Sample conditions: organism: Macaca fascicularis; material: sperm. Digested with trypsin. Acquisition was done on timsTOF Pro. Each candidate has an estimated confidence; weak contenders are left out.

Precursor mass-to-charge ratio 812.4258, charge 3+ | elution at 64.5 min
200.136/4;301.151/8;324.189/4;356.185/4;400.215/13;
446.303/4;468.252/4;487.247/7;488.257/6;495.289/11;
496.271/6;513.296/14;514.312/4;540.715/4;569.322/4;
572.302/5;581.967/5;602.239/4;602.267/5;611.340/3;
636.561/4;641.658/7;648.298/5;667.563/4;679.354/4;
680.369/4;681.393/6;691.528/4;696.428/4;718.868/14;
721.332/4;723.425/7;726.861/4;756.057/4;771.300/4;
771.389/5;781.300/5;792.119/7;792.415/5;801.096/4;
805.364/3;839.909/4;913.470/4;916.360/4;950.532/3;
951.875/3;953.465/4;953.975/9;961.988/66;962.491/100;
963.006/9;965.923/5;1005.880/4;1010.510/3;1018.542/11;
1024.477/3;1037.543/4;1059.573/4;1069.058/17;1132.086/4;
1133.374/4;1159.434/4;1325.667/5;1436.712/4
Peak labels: y7+ 723.425; y9+ +QV 950.532; y13+ 1436.712; y13++ 718.868; y16++ +FLE 913.470; y17++ +P 961.988; y18++ +L 1018.542; y20++ +QV 1132.086; b3+ +TAQ 301.151; b4+ +V 400.215; b5+ +L 513.296; y17-NH3++ 953.465; y19-NH3++ 1059.573; b5-H2O+ 495.289; b5-NH3+ 496.271; b19-NH3++ 1037.543; int PFLE 487.247; y17-NH3++ 13C 953.975; y17++ 13C 962.491
Candidates:
* TAQVLPFLEPC[Carbamidomethyl]TQQVLGAHIGR, 90%
PTMs: carbamidomethylation on C11 | Chemical formula: C108H175N31O31S | Share of listed intensity explained: 58% | Bond coverage: 8 of 21 | Precursor neutral mass: 2434.256 Da | Specificity: one end was not made by the enzyme